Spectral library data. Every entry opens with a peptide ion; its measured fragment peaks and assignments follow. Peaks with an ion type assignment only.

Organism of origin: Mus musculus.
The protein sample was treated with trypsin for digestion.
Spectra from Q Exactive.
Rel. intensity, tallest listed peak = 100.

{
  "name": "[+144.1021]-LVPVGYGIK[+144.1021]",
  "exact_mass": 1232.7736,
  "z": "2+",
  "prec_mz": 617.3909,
  "mz": [136.076, 145.108, 169.134, 197.129, 230.198, 254.150, 258.193, 278.113, 291.215, 329.267, 357.262, 404.299, 417.213, 439.268, 461.321, 474.235, 587.319, 624.384, 681.406, 780.475, 877.527, 976.596],
  "height": [7, 53, 14, 6, 20, 8, 67, 4, 81, 7, 22, 23, 3, 3, 37, 9, 5, 19, 55, 18, 100, 11],
  "assignment": ["immonium Y", "cleaved tag", "internal VP-CO", "internal VP", "a1", "internal PVG", "b1", "internal GYG", "y1", "a2", "b2", "y2", "internal PVGY", "y7^2", "y3", "internal PVGYG", "internal PVGYGI", "y4", "y5", "y6", "y7", "y8"]
}
Match probability: 99%

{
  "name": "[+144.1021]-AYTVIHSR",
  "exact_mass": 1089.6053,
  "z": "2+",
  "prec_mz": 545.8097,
  "mz": [110.071, 112.087, 136.076, 145.108, 157.108, 158.093, 175.119, 188.150, 216.146, 225.098, 245.124, 251.150, 262.151, 351.216, 379.210, 382.183, 399.210, 452.263, 462.248, 480.258, 495.268, 512.294, 536.805, 551.331, 561.316, 579.327, 611.363, 692.411, 712.411, 857.463, 858.453, 875.474],
  "height": [33, 4, 4, 38, 4, 10, 100, 19, 21, 9, 4, 9, 12, 4, 8, 23, 14, 4, 23, 15, 7, 18, 5, 4, 15, 18, 15, 11, 27, 4, 4, 44],
  "assignment": ["immonium H", "immonium R-NH3", "immonium Y", "cleaved tag", "y1-H2O", "y1-NH3", "y1", "a1", "b1", "internal HS", "y2-NH3", "internal IH", "y2", "a2", "b2", "y3-NH3", "y3", "a3", "b3-H2O", "b3", "y4-NH3", "y4", "precursor-H2O^2", "a4", "b4-H2O", "b4", "y5", "b5", "y6", "y7-H2O", "y7-NH3", "y7"]
}
Match probability: 99%

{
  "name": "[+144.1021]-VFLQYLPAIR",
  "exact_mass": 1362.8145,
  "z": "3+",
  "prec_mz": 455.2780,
  "mz": [101.071, 120.081, 136.076, 141.102, 145.109, 158.092, 169.097, 175.119, 183.149, 185.128, 211.144, 216.183, 228.649, 244.177, 271.176, 282.181, 288.202, 342.213, 359.240, 363.249, 391.246, 438.280, 439.265, 476.336, 504.330, 569.375, 604.393, 632.389, 732.440, 795.455],
  "height": [10, 20, 100, 11, 31, 12, 34, 58, 7, 3, 74, 11, 18, 20, 17, 11, 11, 9, 28, 4, 49, 4, 23, 23, 81, 9, 13, 79, 12, 9],
  "assignment": ["immonium Q", "immonium F", "immonium Y", "internal PA-CO", "cleaved tag", "y1-NH3", "internal PA", "y1", "internal LP-CO", "internal AI", "internal LP", "a1", "y4^2", "b1", "y2-NH3", "internal LPA", "y2", "y3-NH3", "y3", "a2", "b2", "y4-H2O", "y4-NH3", "a3", "b3", "y5", "a4", "b4", "y6", "b5"]
}
Match probability: 99%